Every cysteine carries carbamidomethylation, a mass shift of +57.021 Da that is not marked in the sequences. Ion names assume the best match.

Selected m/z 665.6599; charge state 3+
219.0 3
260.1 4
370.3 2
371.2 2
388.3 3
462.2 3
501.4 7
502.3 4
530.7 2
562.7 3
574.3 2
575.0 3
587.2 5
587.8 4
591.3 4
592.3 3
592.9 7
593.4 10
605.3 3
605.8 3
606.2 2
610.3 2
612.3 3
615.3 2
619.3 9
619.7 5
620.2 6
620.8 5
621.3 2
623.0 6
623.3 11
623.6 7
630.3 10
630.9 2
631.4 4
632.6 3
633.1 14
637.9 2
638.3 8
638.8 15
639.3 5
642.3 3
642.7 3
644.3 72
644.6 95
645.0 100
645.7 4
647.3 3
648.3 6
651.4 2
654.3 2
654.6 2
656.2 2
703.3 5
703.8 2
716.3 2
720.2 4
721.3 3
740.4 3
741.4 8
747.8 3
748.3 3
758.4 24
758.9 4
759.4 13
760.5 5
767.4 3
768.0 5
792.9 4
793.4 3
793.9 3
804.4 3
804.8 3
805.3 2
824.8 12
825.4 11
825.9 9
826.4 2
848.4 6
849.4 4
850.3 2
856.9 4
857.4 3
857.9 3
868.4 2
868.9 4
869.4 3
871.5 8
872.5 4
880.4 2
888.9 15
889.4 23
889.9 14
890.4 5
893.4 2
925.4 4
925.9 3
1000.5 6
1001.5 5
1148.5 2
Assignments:
y2 +LK 260.1
y3 +Q 388.3
y4 +I 501.4
y5 +E 630.3
y6 +Q 758.4
y7 +L 871.5
y8 +E 1000.5
y10^2 +KM(ox) 638.8
y12^2 +EE 767.4
y13^2 +D 824.8
y14^2 +K 889.4
y14^3 593.4
b2 +AM(ox) 219.0
b4 +KD 462.2
b5 +E 591.3
b6 +E 720.2
b7 +K 848.4
b10^2 +M(ox)EL 619.3
y7 M+1 872.5
y8 M+1 1001.5
Proposed peptide: AM(ox)KDEEKM(ox)ELQEIQLK
How sure: 0.99
Modified residues: oxidation on M2 and oxidation on M8 | Molecular formula: C83H143N21O31S2 | Error: -6.1 ppm | Bond coverage: 13 of 15 | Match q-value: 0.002 | Observed mass: 1993.958 Da

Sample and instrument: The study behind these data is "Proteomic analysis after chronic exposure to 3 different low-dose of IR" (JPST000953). Sample conditions: organism: Oryzias latipes; material: whole body. The protease here was trypsin. Fragment m/z values are accurate only to about 0.5.